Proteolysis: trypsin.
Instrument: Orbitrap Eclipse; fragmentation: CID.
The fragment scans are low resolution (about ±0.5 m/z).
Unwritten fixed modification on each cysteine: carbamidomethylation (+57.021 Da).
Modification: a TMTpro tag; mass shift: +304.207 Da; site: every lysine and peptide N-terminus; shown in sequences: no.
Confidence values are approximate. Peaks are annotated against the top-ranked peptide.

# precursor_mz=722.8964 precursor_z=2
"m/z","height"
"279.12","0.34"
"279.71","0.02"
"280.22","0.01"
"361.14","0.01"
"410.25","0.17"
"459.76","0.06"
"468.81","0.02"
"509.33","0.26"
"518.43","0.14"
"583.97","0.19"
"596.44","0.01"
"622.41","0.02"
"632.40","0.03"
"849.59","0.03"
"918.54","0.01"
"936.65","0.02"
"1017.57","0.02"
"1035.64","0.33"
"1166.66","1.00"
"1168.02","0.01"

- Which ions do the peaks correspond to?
  y2+ at 279.12, y3+ at 410.25, y4+ at 509.33, b3+ at 622.41, b5+ at 849.59, b6+ at 936.65, b7+ at 1035.64, b8+ at 1166.66, b9++ at 632.40

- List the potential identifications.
  GIFVQSVMPY
Confidence: 99%
Not ruled out: n/a

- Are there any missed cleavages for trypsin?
  None were missed.